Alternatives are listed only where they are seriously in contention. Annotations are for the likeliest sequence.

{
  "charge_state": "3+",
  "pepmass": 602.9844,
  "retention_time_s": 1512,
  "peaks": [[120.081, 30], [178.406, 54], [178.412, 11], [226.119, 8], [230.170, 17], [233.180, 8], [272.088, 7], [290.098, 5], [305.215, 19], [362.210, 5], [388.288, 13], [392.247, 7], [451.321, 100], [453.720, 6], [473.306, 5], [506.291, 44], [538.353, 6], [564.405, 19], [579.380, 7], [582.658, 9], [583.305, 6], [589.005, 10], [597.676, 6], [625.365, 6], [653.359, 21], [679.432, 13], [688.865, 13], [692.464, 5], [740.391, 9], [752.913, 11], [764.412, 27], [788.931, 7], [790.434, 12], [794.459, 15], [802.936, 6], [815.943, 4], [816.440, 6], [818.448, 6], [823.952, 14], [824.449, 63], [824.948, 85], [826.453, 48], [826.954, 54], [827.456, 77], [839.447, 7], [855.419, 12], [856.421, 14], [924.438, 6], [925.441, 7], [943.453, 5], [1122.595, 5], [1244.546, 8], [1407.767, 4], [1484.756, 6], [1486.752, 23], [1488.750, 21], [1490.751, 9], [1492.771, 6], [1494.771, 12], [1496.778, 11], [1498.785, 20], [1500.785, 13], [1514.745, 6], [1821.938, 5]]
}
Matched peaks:
451.321  y1
564.405  y2
679.432  y3
794.459  y4
392.247  b1
506.291  b2
653.359  b3
740.391  b4
855.419  b5
924.438  b6-18
625.365  a3
272.088  internal SN[Deamidated]S-18
290.098  internal SN[Deamidated]S
120.081  imm F
305.215  intact tag
925.441  b6-18 13C
Interpretation: [TMTpro]-SNFSN[Deamidated]SADDIK[TMTpro]
Confidence in the match: 99%
Chemical formula: C65[13C]14H125N15[15N]4O28; Precursor mass error: +1.2 ppm; Explained intensity: 29%; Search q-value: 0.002

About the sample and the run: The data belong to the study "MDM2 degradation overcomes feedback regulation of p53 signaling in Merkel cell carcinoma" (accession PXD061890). Sample species: Homo sapiens. Peptides were generated by digestion with trypsin. Which instrument and fragmentation? Orbitrap Fusion Lumos and HCD.